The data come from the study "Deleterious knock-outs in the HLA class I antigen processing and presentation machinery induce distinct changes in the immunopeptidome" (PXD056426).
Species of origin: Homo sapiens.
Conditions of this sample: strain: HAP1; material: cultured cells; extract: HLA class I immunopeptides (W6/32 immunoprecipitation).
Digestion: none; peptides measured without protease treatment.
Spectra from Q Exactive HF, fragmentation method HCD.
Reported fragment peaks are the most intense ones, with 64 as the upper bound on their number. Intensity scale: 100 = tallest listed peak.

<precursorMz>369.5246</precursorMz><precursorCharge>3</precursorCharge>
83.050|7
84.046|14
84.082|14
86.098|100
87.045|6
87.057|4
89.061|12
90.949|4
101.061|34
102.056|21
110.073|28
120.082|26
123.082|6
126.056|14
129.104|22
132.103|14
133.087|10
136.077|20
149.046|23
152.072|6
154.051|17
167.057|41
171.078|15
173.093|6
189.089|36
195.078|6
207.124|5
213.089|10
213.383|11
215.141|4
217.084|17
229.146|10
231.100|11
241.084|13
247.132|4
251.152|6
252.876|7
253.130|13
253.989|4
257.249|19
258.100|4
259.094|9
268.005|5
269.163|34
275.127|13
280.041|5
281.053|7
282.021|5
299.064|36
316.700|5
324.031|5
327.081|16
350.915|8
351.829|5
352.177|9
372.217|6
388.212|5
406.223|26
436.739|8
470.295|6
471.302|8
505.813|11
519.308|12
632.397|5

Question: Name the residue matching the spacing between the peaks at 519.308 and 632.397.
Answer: Spacing 113.089 -> leucine or isoleucine (L/I), residue mass 113.084.

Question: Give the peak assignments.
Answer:
* 132.103 = y1+
* 269.163 = y2+
* 406.223 = y3+
* 519.308 = y4+
* 632.397 = y5+
* 316.700 = y5++
* 217.084 = b2+
* 251.152 = y2-H2O+
* 388.212 = y3-H2O+
* 372.217 = y6-H2O++
* 436.739 = y7-H2O++
* 189.089 = a2+
* 84.046 = imm E-H2O
* 86.098 = imm L/I
* 102.056 = imm E
* 110.073 = imm H

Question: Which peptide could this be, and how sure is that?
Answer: SEEELIHHL - 0.99

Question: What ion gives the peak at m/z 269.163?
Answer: m/z 269.163 is identified as y2+, representing the last 2 residues (HL), charge 1+.

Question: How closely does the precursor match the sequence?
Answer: The m/z calculates to 369.5207, so the error is +10.4 ppm.